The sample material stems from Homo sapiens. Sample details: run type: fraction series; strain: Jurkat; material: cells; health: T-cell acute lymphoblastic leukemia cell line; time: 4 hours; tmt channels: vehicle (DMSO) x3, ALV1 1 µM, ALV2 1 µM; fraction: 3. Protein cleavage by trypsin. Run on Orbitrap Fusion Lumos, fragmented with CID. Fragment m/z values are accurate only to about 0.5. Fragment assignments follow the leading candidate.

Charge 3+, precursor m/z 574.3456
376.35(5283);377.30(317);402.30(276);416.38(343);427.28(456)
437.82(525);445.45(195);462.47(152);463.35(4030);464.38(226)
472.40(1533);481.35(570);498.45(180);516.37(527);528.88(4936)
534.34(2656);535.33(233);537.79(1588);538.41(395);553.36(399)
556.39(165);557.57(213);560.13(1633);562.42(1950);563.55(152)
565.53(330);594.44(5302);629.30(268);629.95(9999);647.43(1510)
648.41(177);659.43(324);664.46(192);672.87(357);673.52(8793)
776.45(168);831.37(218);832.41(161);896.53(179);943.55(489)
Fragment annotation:
y1 +K[TMT6plex]: 376.35
y2 +S: 463.35
y3 +A: 534.34
y4 +L: 647.43
b6(2+): 402.30
b7(2+) +A: 437.82
b8(2+) +S: 481.35
b9(2+) +L: 537.79
b10(2+) +L: 594.44
b11(2+) +A: 629.95
b12(2+) +S: 673.52
y3-18: 516.37
b8-18: 943.55
b8-18(2+): 472.40
b9-18(2+): 528.88
y1 isotope: 377.30
y2 isotope: 464.38
y3 isotope: 535.33
y4 isotope: 648.41
Suggested sequence: [TMT6plex]-STSQVAASLLASK[TMT6plex] - 90%
Mods: a TMT 6/10/11-plex tag on the N-terminus and a TMT 6/10/11-plex tag on K13 | Elemental formula: C69[13C]8H135N17[15N]2O24 | Calculated monoisotopic mass: 1720.0136 Da | Error: +0.8 ppm | Cleavages seen: 7 of 12 | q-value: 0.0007 | Observed mass: 1720.015 Da | Residues whose order the peaks leave open: S1-A6